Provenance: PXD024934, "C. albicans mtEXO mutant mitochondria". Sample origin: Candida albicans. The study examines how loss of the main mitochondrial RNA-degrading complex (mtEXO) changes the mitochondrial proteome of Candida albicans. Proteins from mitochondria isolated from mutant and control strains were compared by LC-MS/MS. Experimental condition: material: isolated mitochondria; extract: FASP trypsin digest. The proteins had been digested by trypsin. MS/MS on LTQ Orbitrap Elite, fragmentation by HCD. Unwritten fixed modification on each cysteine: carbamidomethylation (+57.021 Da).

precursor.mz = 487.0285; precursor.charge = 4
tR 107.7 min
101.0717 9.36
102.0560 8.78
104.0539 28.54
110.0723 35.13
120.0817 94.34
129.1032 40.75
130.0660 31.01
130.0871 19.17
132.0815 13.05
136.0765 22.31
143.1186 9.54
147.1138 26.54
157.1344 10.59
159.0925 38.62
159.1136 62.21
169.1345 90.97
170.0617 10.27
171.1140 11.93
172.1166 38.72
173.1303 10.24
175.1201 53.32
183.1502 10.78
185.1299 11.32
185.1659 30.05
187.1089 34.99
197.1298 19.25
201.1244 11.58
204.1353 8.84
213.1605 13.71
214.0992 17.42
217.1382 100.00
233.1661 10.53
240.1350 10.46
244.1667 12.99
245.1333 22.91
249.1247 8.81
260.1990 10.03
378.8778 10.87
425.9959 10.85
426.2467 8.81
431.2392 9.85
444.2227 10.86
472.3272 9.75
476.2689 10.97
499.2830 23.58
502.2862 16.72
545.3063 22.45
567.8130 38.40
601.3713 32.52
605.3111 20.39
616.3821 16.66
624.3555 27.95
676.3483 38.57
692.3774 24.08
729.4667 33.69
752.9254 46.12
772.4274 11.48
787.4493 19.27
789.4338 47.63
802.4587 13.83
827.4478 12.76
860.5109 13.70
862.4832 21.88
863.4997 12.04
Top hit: MLPVGSIIHNIGLRPGDR
Est. probability: 90%
Runners-up: n/a
Error: +6.2 ppm; Explained intensity: 30%; Cleavages seen: 8 of 17; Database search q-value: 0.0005; From protein: Large ribosomal subunit protein uL2m (CAALFM_C300450CA, Q5A7P6)
Annotation: 175.12 [y1], 444.22 [y4], 499.28 [y9++], 567.81 [y10++], 378.88 [y10+++], 624.36 [y11++], 752.93 [y14++], 502.29 [y14+++], 802.46 [y15++], 426.00 [y16++++], 245.13 [b2], 214.10 [y4-NH3++], 217.14 [a2], 104.05 [M immonium], 110.07 [H immonium], 426.25 [y16++++ isotope]